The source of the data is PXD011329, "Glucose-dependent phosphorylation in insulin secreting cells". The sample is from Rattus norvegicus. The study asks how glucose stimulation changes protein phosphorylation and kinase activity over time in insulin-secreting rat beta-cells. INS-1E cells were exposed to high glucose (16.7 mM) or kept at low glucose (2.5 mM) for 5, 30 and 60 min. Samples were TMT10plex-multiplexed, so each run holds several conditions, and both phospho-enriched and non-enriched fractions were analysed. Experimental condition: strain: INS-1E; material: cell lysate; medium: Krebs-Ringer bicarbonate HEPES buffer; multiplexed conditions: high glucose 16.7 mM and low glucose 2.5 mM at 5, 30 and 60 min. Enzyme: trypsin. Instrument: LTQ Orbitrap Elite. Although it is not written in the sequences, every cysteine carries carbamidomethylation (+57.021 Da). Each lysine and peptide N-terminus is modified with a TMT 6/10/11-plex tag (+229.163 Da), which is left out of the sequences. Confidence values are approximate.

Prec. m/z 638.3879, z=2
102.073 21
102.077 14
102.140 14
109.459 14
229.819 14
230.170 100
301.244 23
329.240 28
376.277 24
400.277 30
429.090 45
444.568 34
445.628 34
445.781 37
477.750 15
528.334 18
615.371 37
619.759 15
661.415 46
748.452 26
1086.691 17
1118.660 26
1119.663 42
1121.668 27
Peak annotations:
mz,ion
376.28,y1
661.42,y4
748.45,y5
329.24,b1
400.28,b2
528.33,b3
615.37,b4
301.24,a1
230.17,tag ion
Proposed peptide: VAQSPSTK
Probability: 99%
Close rivals: -
Mods: only the fixed ones
Calculated monoisotopic mass: 1274.7600 Da
Precursor mass error: +1.0 ppm
Matched intensity: 47%
Bonds covered: 5 of 7
Protein match: Rac GTPase-activating protein 1 (Racgap1, B2GV02)
Taxon: Rattus norvegicus
Order not fixed by the main ion series: P5-T7